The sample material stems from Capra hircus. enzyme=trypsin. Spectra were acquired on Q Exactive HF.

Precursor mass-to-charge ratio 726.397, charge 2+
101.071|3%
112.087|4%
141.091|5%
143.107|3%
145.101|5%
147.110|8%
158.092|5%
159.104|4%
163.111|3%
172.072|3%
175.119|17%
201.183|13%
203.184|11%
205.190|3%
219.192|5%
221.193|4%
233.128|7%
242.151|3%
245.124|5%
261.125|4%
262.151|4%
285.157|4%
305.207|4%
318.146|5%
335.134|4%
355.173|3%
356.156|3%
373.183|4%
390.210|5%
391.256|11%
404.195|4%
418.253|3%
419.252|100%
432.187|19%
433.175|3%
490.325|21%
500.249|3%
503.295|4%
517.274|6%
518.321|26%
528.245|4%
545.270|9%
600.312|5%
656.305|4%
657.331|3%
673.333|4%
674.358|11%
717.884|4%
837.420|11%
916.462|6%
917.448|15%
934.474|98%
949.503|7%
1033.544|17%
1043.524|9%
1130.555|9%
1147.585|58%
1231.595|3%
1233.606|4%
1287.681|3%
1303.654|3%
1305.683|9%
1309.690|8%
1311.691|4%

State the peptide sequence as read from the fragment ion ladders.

From precursor m/z 726.397 and charge 2+, the neutral mass comes to 1450.779 Da.

Reading from the C-terminal end, the y series starts at water plus a proton (19.018):
y1 175.119: +156.101 = R
y2 262.151: +87.032 = S
y3 390.210: +128.059 = Q
y4 503.295: +113.085 = L/I
y6 674.358: +171.063 = a gap consistent with G + N
y7 837.420: +163.062 = Y
y8 934.474: +97.054 = P
y9 1033.544: +99.070 = V
Mass difference, last y ion to MH+: 418.24 = N with the terminal +304.21

The b ladder begins at 1.007 (a proton) and is read from the N-terminus:
b1 419.252: +418.245 = N with the terminal +304.21
b2 518.321: +99.069 = V
b? 949.503: +431.182 = residues not identified by this step

Together the steps give [+304.2054]-NVPY{171.063}LQSR, with each open stretch written as its mass. Any L could be I.

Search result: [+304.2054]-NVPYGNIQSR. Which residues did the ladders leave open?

171.063 Da is GN, whose residues add up to 171.064.
The peptide's calculated mass is 1450.784 Da.

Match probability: 99%
Peak assignments: Q immonium at 101.071 | R-17 immonium at 112.087 | y1-17 at 158.092 | int GN at 172.072 | y1 at 175.119 | int PY-28 at 233.128 | int IQ at 242.151 | y2-17 at 245.124 | int PY at 261.125 | y2 at 262.151 | int GNI at 285.157 | int PYG at 318.146 | int YGN at 335.134 | y3-17 at 373.183 | y3 at 390.210 | a1 at 391.256 | b1 at 419.252 | int PYGN at 432.187 | a2 at 490.325 | y4 at 503.295 | y9^2 at 517.274 | b2 at 518.321 | int PYGNI at 545.270 | y5-17 at 600.312 | y6-17 at 657.331 | int PYGNIQ at 673.333 | y6 at 674.358 | precursor-17^2 at 717.884 | y7 at 837.420 | y8-18 at 916.462 | y8-17 at 917.448 | y8 at 934.474 | b6 at 949.503 | y9 at 1033.544